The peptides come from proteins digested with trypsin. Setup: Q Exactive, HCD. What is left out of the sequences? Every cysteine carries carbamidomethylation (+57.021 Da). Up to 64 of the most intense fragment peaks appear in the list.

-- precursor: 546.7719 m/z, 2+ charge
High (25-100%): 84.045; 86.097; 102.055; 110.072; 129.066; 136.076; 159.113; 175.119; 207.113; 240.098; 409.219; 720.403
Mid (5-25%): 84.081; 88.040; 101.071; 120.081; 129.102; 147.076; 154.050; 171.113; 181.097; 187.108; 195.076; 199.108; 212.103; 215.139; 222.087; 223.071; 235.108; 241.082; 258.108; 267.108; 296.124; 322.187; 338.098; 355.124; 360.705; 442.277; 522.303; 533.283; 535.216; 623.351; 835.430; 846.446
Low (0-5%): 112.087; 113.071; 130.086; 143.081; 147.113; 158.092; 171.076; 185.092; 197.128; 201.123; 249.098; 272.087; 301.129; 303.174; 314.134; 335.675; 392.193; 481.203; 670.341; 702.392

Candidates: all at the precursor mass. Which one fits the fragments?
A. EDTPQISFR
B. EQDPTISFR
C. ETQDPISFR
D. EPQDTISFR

Pick B, EQDPTISFR. b and y ion matches: 4 for A, 9 for B, 4 for C and 5 for D.

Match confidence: 99%
What each peak is:
175.12  y1
322.19  y2
409.22  y3
522.30  y4
623.35  y5
720.40  y6
360.71  y6^2
835.43  y7
258.11  b2
158.09  y1-NH3
392.19  y3-NH3
303.17  y5-H2O^2
702.39  y6-H2O
240.10  b2-H2O
241.08  b2-NH3
355.12  b3-H2O
102.06  a1
171.11  PT-CO internal
181.10  PT-H2O internal
197.13  TI-H2O internal
199.11  PT internal
201.12  IS internal
207.11  SF-CO internal
215.14  TI internal
235.11  SF internal
296.12  DPT-H2O internal
314.13  DPT internal
84.05  imm E-H2O
86.10  imm L/I
88.04  imm D
101.07  imm Q
112.09  imm R-NH3
120.08  imm F